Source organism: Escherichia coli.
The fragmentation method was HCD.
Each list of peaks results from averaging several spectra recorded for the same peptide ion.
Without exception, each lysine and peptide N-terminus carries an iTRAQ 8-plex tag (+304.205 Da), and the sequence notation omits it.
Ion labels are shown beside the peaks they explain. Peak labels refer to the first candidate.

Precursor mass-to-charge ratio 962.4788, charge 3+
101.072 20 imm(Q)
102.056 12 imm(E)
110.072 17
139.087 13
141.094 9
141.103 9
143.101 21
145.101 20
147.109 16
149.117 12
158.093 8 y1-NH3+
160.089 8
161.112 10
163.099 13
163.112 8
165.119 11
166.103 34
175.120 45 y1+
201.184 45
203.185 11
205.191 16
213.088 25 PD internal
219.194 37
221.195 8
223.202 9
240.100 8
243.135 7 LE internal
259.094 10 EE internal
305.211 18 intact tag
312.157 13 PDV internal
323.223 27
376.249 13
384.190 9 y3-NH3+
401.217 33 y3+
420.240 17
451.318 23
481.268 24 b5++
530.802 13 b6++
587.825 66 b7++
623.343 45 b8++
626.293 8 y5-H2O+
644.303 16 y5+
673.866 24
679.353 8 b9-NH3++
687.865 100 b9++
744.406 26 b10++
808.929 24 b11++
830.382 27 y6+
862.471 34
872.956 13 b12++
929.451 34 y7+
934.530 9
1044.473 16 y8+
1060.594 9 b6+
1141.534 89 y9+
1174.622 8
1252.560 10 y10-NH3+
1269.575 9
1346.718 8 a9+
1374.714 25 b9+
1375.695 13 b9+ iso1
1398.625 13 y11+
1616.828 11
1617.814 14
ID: ERLEEVNAELEQPDVWNEPER - 99%
Elemental formula: C117[13C]7H193N34[15N]O44
Matched intensity: 60%
Bonds covered: 14 of 20
Stretches of unproven order: E1-E5, N17-E18, P19-E20